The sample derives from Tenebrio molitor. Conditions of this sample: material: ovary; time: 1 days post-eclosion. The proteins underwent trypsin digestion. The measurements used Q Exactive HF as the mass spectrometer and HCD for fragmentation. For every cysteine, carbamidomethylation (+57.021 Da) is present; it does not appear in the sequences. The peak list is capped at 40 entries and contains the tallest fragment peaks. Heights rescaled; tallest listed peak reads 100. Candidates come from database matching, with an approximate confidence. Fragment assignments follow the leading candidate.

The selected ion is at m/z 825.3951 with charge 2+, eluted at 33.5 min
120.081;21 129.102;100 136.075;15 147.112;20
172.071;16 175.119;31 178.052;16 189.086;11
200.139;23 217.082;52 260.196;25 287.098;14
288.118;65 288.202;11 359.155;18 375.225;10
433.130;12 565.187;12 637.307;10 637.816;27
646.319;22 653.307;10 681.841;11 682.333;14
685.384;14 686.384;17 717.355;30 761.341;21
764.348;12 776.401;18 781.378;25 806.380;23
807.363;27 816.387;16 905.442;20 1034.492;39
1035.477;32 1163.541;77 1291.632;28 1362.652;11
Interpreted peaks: [(129.10, "y1-H2O"), (1163.54, "y8"), (288.12, "b3"), (217.08, "b2"), (1034.49, "y7"), (717.36, "y11++"), (1291.63, "y9"), (200.14, "int(AK)"), (646.32, "y9++"), (120.08, "imm(F)"), (147.11, "y1"), (905.44, "y6"), (776.40, "y5"), (359.16, "b4"), (816.39, "parent-H2O++"), (136.08, "imm(Y)"), (681.84, "y10++"), (189.09, "a2"), (1362.65, "y10"), (637.31, "y9-H2O++")]
Peptide call: SEAAKEEEYFYRK, 0.99
PTMs: none; Calculated monoisotopic mass: 1648.7733 Da; Error: +1.4 ppm; Bond coverage: 8 of 12; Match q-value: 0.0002; Protein: ATP synthase F1 subunit epsilon (GEV33_005520, A0A8J6HNN0); Location: 32-44; Protein's organism: Tenebrio molitor